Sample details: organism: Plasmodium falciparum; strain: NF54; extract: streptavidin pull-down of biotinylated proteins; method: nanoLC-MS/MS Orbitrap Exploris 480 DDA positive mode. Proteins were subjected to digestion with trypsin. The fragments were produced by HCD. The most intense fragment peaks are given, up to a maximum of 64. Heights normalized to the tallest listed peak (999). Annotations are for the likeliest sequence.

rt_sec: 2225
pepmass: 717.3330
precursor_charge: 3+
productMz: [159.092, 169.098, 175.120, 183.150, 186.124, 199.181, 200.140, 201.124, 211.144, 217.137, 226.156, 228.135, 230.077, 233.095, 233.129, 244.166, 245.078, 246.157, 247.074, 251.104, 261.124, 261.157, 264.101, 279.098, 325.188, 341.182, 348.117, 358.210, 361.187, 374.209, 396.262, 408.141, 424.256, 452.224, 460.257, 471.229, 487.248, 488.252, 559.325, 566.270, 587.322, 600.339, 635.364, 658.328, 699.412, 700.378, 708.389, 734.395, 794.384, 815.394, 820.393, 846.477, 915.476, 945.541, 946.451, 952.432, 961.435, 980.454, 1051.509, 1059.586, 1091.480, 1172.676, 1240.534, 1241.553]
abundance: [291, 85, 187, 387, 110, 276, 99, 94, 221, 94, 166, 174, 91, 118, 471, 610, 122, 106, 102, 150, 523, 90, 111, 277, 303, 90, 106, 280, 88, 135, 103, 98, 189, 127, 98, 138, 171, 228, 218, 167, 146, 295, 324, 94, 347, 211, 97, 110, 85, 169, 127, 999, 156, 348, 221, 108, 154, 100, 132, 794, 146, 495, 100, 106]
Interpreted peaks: y5 at 700.378, y6 at 815.394, y7 at 946.451, b2 at 230.077, b9 at 1091.480
Match: NDDKFLENDIMDYINYK [90%]
PTMs: none
Calculated mass: 2148.9674 Da
Cleavages seen: 5 of 16
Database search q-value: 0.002
Precursor neutral mass: 2148.977 Da
Residues whose order the peaks leave open: N1-D2, D3-D9, Y13-K17